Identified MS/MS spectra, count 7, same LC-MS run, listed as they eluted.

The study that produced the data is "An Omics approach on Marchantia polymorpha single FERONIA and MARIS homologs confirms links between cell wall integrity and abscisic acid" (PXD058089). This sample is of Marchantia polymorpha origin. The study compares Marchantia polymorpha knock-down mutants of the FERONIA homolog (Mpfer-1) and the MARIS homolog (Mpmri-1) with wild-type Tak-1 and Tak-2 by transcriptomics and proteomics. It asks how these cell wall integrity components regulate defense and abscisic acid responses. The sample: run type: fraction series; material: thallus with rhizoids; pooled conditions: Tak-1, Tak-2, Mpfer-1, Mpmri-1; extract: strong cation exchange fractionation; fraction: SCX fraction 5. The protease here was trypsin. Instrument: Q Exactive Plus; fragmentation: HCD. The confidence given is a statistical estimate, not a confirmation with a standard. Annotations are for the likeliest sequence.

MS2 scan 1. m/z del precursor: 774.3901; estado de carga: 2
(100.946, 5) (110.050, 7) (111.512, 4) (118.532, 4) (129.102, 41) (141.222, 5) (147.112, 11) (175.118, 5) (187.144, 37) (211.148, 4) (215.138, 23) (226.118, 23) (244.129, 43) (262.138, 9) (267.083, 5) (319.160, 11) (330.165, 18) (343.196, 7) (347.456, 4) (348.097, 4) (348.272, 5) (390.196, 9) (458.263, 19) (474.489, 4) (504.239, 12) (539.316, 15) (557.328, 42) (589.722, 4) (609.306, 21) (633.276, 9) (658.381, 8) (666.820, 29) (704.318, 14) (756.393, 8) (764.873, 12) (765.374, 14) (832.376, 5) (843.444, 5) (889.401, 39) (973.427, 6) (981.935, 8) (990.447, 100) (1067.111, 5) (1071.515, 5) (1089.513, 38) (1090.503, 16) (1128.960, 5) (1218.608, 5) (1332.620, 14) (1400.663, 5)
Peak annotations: y1 +K (147.112); y2 +D (262.138); y3 +G (319.160); y4 +A (390.196); y5 +N (504.239); y6 +E (633.276); y7 +A (704.318); y8 +Q (832.376); y9 +G (889.401); y10 +T (990.447); y11 +V (1089.513); y12++ +K (609.306); y13 +D (1332.620); y13++ (666.820); b2 +TL (215.138); b3 +D (330.165); b4 +K (458.263); b5 +V (557.328); b6 +T (658.381); b8 +GQ (843.444); b14 (1400.663); y1-H2O (129.102); y2-H2O (244.129); y10-NH3 (973.427); y11-H2O (1071.515); b5-H2O (539.316); a2 (187.144); p-H2O++ (764.873); p-NH3++ (765.374); int DKV (343.196)
Matches:
  TLDKVTGQAENAGDK selected as M+1 - very strong, 99%

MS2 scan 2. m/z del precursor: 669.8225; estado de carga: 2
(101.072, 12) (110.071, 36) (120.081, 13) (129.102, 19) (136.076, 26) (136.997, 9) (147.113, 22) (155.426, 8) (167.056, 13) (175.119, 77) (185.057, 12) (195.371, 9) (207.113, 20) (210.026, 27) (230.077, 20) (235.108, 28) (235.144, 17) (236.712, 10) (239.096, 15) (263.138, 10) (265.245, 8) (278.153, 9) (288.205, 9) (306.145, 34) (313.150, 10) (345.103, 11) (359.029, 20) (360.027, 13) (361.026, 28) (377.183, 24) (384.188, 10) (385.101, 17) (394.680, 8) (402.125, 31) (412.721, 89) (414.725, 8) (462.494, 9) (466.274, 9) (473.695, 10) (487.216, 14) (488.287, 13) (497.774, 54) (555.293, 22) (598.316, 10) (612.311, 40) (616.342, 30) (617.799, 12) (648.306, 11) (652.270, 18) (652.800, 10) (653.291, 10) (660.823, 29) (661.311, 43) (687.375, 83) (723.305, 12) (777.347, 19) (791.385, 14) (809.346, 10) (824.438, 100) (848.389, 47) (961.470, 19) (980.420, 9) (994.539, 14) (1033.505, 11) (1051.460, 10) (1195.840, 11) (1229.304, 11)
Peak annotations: y1 +R (175.119); y2 +L (288.205); y4 +EA (488.287); y5 +Q (616.342); y6 +A (687.375); y7 +H (824.438); y7++ (412.721); y9 +GI (994.539); y9++ (497.774); y10++ +N[+0.9840] (555.293); y11++ +N (612.311); b2 +DN (230.077); b3 +N[+0.9840] (345.103); b4 +G (402.125); b6 +IH (652.270); b7 +A (723.305); b9 +QE (980.420); b10 +A (1051.460); b4-NH3 (385.101); p-H2O++ (660.823); p-NH3++ (661.311); Imm-Q (101.072); Imm-H (110.071)
Matches:
  DNN[+0.9840]GIHAQEALR - very strong, 99%

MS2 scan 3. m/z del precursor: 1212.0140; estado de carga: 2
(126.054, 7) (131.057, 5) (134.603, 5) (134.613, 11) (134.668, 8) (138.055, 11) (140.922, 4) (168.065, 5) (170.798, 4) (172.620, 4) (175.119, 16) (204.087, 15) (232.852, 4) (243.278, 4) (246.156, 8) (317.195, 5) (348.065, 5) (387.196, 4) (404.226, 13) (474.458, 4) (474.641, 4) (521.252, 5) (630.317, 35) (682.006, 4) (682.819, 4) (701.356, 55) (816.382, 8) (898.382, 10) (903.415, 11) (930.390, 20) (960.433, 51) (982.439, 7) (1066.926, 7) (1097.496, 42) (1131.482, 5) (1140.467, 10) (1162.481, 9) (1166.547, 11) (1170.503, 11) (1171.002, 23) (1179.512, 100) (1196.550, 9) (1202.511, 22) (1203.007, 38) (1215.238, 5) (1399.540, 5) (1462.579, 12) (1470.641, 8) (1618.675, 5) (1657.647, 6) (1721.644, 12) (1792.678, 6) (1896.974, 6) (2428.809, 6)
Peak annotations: y1 +R (175.119); y2 +A (246.156); y3 +A (317.195); y4 +S (404.226); y6 +PE (630.317); y7 +A (701.356); y8 +D (816.382); y9 +S (903.415); y10 +G (960.433); y11 +H (1097.496); y12 +V (1196.550); y14 +NC[+57.0215] (1470.641); y17++ +NQM[+15.9949] (930.390); y20++ +GTD (1066.926); y21++ +F (1140.467); b13 (1462.579); b16 +GSD (1721.644); b17 +A (1792.678); y4-NH3 (387.196); y21-H2O++ (1131.482); p-CH4SO++ (1179.512); p-H2O++ (1202.511); p-NH3++ (1203.007)
Matches:
  AAFGTDNQM[+15.9949]NC[+57.0215]VHGSDAPESAAR selected as M+1 - very strong, 99%

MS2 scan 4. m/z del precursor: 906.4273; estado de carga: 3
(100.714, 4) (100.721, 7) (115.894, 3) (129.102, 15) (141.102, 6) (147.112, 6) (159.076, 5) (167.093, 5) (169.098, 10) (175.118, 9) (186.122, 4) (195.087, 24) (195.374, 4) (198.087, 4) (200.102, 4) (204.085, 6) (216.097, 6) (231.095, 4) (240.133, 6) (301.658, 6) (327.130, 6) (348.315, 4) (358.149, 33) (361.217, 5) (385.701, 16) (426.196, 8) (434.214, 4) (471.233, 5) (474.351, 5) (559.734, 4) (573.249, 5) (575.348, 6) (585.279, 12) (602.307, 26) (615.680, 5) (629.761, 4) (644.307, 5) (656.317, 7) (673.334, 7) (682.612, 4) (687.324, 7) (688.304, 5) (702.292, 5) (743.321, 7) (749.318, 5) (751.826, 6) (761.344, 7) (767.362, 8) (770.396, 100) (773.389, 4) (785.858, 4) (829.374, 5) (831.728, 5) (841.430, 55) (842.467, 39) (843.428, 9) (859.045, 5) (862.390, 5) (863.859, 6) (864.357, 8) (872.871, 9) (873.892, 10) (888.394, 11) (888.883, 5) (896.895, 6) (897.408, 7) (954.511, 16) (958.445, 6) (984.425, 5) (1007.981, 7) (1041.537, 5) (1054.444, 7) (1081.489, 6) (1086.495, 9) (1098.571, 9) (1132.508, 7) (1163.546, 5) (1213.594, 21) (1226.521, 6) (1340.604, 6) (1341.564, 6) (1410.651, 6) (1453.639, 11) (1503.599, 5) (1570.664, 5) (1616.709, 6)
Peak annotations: y1 +R (175.118); y3 +MQ (434.214); y5 +PA (602.307); y5++ (301.658); y6 +A (673.334); y7 +P (770.396); y7++ (385.701); y8 +A (841.430); y9 +I (954.511); y10 +S (1041.537); y11 +G (1098.571); y12 +N[+0.9840] (1213.594); b6 (573.249); b7 +E (702.292); b10 +GKA (958.445); b11 +Q (1086.495); b15++ (751.826); y5-NH3 (585.279); y6-NH3 (656.317); b5-H2O (426.196); b15-NH3++ (743.321); b18-NH3++ (872.871); b24-H2O++ (1132.508); a2 (129.102); a3 (186.122); int AP-CO (141.102); int GT (159.076); int AP (169.098); int QS-H2O (198.087); int AQ (200.102); int QS (216.097); int TE (231.095); int APA (240.133)
Matches:
  VGGTEEEGKAQSNSQN[+0.9840]GSIAPAPAMQR selected as M+2 - strong, 90%

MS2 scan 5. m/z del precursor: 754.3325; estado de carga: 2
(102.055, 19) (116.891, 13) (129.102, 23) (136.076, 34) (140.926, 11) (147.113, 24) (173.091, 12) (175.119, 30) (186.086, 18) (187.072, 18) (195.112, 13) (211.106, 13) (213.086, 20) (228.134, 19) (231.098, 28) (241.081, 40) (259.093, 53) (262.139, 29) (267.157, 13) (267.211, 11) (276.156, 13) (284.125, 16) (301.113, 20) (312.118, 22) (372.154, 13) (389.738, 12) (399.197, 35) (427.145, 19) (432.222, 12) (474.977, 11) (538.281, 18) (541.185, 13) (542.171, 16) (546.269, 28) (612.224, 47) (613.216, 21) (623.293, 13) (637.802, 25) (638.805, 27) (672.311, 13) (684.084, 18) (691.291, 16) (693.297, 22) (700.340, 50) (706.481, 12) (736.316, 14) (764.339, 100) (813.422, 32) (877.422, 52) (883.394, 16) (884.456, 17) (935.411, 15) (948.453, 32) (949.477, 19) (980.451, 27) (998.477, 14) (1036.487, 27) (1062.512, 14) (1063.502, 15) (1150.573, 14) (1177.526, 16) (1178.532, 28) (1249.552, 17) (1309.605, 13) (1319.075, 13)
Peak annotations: y1 +K (147.113); y2 +D (262.139); y3 +H (399.197); y4 +F (546.269); y5 +M[+15.9949] (693.297); y6 +A (764.339); y7 +I (877.422); y8 +A (948.453); y9 +N (1062.512); y10 +D (1177.526); b2 +EE (259.093); y1-H2O (129.102); y6-CH4SO (700.340); y7-CH4SO (813.422); y8-CH4SO (884.456); b2-H2O (241.081); b3-H2O (312.118); b4-H2O (427.145); b5-H2O (541.185); b5-NH3 (542.171); b6-H2O (612.224); b6-NH3 (613.216); a1 (102.055); a2 (231.098); int NA (186.086); int AD (187.072); int ADN (301.113); int ADNA (372.154); y10 isotope (1178.532)
Matches:
  EEADNAIAM[+15.9949]FHDK selected as M+1 - very strong, 99%

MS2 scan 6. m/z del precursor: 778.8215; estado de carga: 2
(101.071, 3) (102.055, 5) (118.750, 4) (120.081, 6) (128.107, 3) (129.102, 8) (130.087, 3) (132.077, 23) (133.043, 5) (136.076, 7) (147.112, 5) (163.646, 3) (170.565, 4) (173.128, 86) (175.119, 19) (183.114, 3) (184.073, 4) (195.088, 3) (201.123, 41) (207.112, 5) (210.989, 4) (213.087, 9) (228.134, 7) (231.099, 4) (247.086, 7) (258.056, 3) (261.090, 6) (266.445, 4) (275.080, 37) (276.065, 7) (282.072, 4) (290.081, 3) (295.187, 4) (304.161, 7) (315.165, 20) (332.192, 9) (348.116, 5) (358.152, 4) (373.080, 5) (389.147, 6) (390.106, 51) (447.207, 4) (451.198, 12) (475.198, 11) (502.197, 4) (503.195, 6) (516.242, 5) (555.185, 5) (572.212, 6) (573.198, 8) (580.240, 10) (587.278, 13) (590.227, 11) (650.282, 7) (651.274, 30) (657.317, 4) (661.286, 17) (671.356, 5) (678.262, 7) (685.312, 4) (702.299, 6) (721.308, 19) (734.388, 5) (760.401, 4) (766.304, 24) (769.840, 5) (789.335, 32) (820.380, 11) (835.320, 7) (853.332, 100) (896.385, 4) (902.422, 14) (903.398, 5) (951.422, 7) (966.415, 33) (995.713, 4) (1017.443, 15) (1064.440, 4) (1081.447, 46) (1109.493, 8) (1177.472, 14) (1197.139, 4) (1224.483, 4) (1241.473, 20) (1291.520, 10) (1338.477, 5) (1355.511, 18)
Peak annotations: y1 +R (175.119); y2 +E (304.161); y3 +M[+15.9949] (451.198); y4 +E (580.240); y5 +A (651.274); y6 +D (766.304); y7 +S (853.332); y8 +I (966.415); y9 +D (1081.447); y10 +C[+57.0215] (1241.473); y11 +N (1355.511); y11++ (678.262); b2 +SI (201.123); b3 +N (315.165); b4 +C[+57.0215] (475.198); b5 +D (590.227); y4-CH4SO (516.242); y5-CH4SO (587.278); y6-CH4SO (702.299); y7-CH4SO (789.335); y7-H2O (835.320); y8-CH4SO (902.422); y9-CH4SO (1017.443); y10-CH4SO (1177.472); y11-CH4SO (1291.520); y11-NH3 (1338.477); b2-H2O (183.114); b5-H2O (572.212); b5-NH3 (573.198); a2 (173.128); int IN (228.134); int NC[+57.0215]-CO (247.086); int NC[+57.0215] (275.080); int C[+57.0215]D (276.065); int C[+57.0215]DI (389.147); int NC[+57.0215]D (390.106); int INC[+57.0215]D (503.195); Imm-E (102.055); Imm-C(cam) (133.043)
Matches:
  SINC[+57.0215]DISDAEM[+15.9949]ER selected as M+1 - very strong, 99%

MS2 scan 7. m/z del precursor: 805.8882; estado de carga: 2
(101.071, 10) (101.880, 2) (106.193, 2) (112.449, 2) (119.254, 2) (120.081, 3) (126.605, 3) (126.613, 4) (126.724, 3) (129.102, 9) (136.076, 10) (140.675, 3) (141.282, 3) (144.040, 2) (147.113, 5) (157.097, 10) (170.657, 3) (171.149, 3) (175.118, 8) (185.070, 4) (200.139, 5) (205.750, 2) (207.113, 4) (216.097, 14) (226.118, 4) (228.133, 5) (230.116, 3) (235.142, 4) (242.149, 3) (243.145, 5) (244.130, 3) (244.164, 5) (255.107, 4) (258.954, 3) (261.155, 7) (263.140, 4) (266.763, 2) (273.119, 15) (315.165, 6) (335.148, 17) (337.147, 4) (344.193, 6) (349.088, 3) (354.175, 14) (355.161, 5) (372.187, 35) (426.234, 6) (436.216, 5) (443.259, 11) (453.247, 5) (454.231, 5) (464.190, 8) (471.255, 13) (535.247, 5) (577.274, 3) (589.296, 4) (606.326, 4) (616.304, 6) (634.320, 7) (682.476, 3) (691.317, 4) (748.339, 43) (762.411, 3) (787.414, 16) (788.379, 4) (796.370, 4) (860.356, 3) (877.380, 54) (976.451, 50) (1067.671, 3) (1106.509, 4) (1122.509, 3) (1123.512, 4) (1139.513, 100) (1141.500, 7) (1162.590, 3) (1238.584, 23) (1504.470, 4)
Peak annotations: y1 +R (175.118); y2 +C[+57.0215] (335.148); y3 +E (464.190); y4 +I (577.274); y5 +N (691.317); y6 +G (748.339); y7 +E (877.380); y8 +V (976.451); y9 +Y (1139.513); y10 +V (1238.584); b2 +VG (157.097); b3 +S (244.130); b4 +Q (372.187); b5 +V (471.255); b6 +Y (634.320); y7-NH3 (860.356); b3-H2O (226.118); b4-H2O (354.175); b4-NH3 (355.161); b5-H2O (453.247); b5-NH3 (454.231); b6-H2O (616.304); a2 (129.102); a4 (344.193); a5 (443.259); a6 (606.326); int QV-CO (200.139); int SQ (216.097); int QV (228.133); int VY-CO (235.142); int GSQ-H2O (255.107); int VY (263.140); int GSQ (273.119); int SQV (315.165); Imm-Q (101.071); Imm-Y (136.076)
Matches:
  VGSQVYVEGNIEC[+57.0215]R selected as M+1 - very strong, 99%